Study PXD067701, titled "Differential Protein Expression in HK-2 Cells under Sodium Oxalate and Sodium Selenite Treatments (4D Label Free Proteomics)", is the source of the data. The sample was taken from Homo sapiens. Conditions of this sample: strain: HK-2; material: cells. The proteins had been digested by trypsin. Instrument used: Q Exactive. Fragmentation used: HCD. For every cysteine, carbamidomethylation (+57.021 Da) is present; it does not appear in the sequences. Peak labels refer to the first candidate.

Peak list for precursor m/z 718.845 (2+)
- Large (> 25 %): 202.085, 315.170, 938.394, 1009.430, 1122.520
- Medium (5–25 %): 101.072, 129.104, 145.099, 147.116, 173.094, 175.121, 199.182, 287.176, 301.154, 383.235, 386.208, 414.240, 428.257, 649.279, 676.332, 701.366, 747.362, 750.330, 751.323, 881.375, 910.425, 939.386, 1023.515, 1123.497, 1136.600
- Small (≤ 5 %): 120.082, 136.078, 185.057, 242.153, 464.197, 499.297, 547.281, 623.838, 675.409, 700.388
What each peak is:
mz,ion
101.072,imm. Q
175.121,y1
185.057,b2-NH3
202.085,b2
242.153,IAG internal
287.176,a3
315.170,b3
428.257,b4
464.197,y3
499.297,b5
649.279,y5
750.330,y6
881.375,y7
938.394,y8
1009.430,y9
1122.520,y10
Likeliest peptide: SNLIAGMTGQCER (secure)
Calculated mass: 1435.6548 Da
Cleavages seen: 9 of 12
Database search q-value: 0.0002
Organism: Homo sapiens
Observed mass: 1435.675 Da
Cleavage: one end was not made by the enzyme
Residues the ladder does not order: S1-N2, G9-Q10, C11-E12